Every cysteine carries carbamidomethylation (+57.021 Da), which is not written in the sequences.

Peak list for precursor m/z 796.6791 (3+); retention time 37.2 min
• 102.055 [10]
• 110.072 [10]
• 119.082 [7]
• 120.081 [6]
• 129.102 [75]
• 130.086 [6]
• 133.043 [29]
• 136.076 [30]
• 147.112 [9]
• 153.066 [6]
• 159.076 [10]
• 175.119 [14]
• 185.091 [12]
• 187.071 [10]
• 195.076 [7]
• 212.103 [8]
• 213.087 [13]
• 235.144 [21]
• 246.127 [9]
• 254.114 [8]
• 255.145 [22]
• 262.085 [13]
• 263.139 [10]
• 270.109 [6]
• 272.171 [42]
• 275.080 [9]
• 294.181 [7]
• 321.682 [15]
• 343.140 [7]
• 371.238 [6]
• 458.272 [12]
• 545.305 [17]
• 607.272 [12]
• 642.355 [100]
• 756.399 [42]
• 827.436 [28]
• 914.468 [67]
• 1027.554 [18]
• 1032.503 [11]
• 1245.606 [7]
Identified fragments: 175.119 = y1 +R, 272.171 = y2 +P, 371.238 = y3 +V, 458.272 = y4 +S, 545.305 = y5 +S, 642.355 = y6 +P, 321.682 = y6(2+), 756.399 = y7 +N, 827.436 = y8 +A, 914.468 = y9 +S, 1027.554 = y10 +I, 263.139 = b2 +VY, 255.145 = y2-NH3, 235.144 = a2, 159.076 = TG internal, 185.091 = PS internal, 187.071 = GE internal, 212.103 = NP internal, 262.085 = NM(ox) internal, 275.080 = CN internal, 102.055 = E immonium, 133.043 = C(cam) immonium, 136.076 = Y immonium
Rank 1: VYCNM(ox)ETGETCISANPSSVPR
Match confidence: confident, 99%
PTMs: oxidation on M5; Calculated mass: 2387.0192 Da; Error: -1.6 ppm; Taxon: Homo sapiens; Neutral mass: 2387.015 Da; Residues whose order the peaks leave open: V1-Y2, C3-C11

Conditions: The sample was obtained from Homo sapiens. Proteolytic enzyme: trypsin. Spectra were acquired by HCD fragmentation.